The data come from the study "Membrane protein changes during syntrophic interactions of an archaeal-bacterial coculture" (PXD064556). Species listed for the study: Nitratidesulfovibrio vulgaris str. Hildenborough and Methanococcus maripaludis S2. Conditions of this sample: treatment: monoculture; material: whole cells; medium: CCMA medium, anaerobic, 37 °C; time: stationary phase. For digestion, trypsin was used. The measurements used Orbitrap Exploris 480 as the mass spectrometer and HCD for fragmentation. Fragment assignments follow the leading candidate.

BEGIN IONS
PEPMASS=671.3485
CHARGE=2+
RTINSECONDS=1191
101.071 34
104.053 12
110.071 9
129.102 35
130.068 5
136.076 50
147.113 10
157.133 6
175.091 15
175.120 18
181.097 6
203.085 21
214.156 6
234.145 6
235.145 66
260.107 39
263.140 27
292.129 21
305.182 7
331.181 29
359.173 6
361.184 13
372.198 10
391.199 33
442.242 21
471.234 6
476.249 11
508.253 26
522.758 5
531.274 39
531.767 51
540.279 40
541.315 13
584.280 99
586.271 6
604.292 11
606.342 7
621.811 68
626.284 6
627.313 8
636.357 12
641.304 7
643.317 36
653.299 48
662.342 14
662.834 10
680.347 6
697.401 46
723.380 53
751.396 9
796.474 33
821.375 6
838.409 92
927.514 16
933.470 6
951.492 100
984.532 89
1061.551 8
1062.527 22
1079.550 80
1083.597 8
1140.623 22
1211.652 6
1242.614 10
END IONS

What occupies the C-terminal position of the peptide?
It is arginine (R).

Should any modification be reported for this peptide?
No.

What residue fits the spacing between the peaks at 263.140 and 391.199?
For a gap of 128.059, the match is glutamine (Q), with residue mass 128.059.

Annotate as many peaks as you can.
y1 = 175.120 | y3 = 361.184 | y4 = 508.253 | y6 = 723.380 | y7 = 838.409 | y8 = 951.492 | y8++ = 476.249 | y9 = 1079.550 | y9++ = 540.279 | y10 = 1242.614 | y10++ = 621.811 | b2 = 263.140 | b3 = 391.199 | y7-NH3 = 821.375 | y9-NH3 = 1062.527 | y9-H2O++ = 531.274 | y9-NH3++ = 531.767 | a2 = 235.145 | precursor-H2O++ = 662.342 | precursor-NH3++ = 662.834 | int(YQ) = 292.129 | Q immonium = 101.071 | Y immonium = 136.076

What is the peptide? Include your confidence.
VYQLDSKFGER (99%)

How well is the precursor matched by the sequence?
Referenced to the computed m/z of 671.3435, the error is +7.4 ppm.

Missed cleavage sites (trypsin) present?
1 found, after K7.